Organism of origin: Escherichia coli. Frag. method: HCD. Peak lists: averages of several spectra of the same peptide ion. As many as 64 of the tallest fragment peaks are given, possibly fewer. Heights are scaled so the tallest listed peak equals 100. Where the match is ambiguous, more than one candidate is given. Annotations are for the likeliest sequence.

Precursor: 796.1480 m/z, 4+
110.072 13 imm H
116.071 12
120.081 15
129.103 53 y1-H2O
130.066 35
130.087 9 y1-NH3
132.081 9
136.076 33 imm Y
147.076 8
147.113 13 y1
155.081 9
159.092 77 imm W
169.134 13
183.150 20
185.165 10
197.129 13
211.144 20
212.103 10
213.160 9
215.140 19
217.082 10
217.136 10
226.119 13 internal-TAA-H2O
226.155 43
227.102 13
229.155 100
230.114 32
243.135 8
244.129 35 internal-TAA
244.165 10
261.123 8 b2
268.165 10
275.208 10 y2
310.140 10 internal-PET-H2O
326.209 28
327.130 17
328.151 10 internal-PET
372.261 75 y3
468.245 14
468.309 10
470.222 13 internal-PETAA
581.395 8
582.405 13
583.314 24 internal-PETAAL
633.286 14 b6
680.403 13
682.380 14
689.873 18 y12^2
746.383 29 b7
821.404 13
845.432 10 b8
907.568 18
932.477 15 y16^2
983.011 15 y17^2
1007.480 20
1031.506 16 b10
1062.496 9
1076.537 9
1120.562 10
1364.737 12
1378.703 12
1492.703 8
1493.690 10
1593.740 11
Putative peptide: YPETAALVADWTDEQIWALNRGGHDPKK
Estimated probability: 90%
Calculated mass: 3180.5629 Da; Matched intensity: 43%; Backbone bonds with an ion: 11 of 27; From protein: Pyruvate dehydrogenase E1 component (aceE, P0AFG8); Protein's organism: Escherichia coli; Residues whose order the peaks leave open: Y1-P2, E3-A6, A9-D10, D13-I16, W17-D25